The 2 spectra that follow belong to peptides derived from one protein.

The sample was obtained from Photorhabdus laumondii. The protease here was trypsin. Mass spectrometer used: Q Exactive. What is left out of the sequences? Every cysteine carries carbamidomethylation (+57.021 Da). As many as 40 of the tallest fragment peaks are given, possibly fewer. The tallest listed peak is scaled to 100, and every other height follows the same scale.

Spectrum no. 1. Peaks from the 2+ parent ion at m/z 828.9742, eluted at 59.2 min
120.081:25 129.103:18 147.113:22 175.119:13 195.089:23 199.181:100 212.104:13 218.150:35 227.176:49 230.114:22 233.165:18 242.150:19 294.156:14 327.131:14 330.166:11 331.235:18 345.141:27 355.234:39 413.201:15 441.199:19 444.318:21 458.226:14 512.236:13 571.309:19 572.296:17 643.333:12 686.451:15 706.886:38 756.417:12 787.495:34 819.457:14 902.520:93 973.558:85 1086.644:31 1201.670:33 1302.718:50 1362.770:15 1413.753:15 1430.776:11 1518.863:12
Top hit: LIQTDLAN(+0.98)TLELIAK (prob. 0.99)
Annotation: y1-H2O+ 129.103; y1+ 147.113; a2+ 199.181; int(QT-H2O) 212.104; y2+ 218.150; b2+ 227.176; int(QT) 230.114; int(IQ) 242.150; int(QTD-H2O) 327.131; int(TDL) 330.166; y3+ 331.235; int(QTD) 345.141; b3+ 355.234; y4+ 444.318; int(IQTD) 458.226; b5+ 571.309; y6+ 686.451; y13-H2O++ 706.886; y7+ 787.495; y8+ 902.520; y9+ 973.558; y10+ 1086.644; y11+ 1201.670; y12+ 1302.718; y13-NH3+ 1413.753; y13+ 1430.776

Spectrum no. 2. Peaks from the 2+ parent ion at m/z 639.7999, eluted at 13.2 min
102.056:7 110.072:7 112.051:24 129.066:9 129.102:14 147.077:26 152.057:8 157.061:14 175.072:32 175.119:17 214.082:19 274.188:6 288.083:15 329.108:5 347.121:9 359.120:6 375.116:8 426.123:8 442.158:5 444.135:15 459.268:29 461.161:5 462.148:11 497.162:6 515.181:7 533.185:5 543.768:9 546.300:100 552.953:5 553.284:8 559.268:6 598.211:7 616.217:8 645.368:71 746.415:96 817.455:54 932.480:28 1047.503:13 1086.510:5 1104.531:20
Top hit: SSGN(+0.98)DATVSGQVR (prob. 0.99)
Annotation: a2+ 147.077; b2-H2O+ 157.061; b2+ 175.072; y1+ 175.119; b3-H2O+ 214.082; y2+ 274.188; int(GN(+0.98)D) 288.083; b4-H2O+ 329.108; b4+ 347.121; int(GN(+0.98)DA) 359.120; int(SGN(+0.98)D) 375.116; b5-H2O+ 444.135; y4+ 459.268; b5+ 462.148; b6+ 533.185; y11-H2O++ 543.768; y5+ 546.300; b7-H2O+ 616.217; y6+ 645.368; y7+ 746.415; y8+ 817.455; y9+ 932.480; y10+ 1047.503; y11+ 1104.531

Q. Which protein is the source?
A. Glutathione hydrolase proenzyme (ggt, A0A6L9JMZ4).

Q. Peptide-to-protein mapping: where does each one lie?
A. LIQTDLANTLELIAK (206-220), SSGNDATVSGQVR (554-566).

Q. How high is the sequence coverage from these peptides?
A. 5% of the sequence (28 out of 586 residues).